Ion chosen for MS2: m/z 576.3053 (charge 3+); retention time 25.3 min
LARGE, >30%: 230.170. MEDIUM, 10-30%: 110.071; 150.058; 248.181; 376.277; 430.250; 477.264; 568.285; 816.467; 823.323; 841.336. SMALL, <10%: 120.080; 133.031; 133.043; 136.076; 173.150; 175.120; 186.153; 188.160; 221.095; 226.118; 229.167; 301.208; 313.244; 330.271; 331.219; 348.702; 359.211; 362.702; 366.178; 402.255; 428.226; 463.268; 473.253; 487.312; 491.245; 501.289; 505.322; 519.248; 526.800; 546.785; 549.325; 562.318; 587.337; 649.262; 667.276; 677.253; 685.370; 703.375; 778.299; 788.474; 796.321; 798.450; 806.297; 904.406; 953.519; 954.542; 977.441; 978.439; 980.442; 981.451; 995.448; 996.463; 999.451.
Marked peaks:
  110.071 H immonium
  150.058 y1+
  221.095 y2+
  230.170 cleaved tag
  301.208 b1+
  402.255 a2+
  430.250 b2+
  477.264 b7++
  501.289 b3+
  526.800 b8++
  562.318 b9++
  685.370 b5-H2O+
  703.375 b5+
  788.474 a6+
  798.450 b6-H2O+
  816.467 b6+
  953.519 b7+
Ranked matches: {"(tmt)-AEATTLHVAPQGTAM": 0.99}
Elemental formula: C71[13C]4H124N19[15N]O24S | Precursor mass error: +1.0 ppm | Backbone bonds with an ion: 10 of 14 | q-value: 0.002 | From protein: Complement component C8 gamma chain (C8G, P07360) | Residues: 70-84 | Species: Homo sapiens | Measured neutral mass: 1725.894 Da | Specificity: one end was not made by the enzyme | Residues the ladder does not order: P10-T13

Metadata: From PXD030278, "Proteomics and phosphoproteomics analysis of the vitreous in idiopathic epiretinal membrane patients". Source organism: Homo sapiens. Experimental condition: material: vitreous humor. Protease: trypsin. Fragment spectra were generated by HCD and measured on Orbitrap Exploris 480.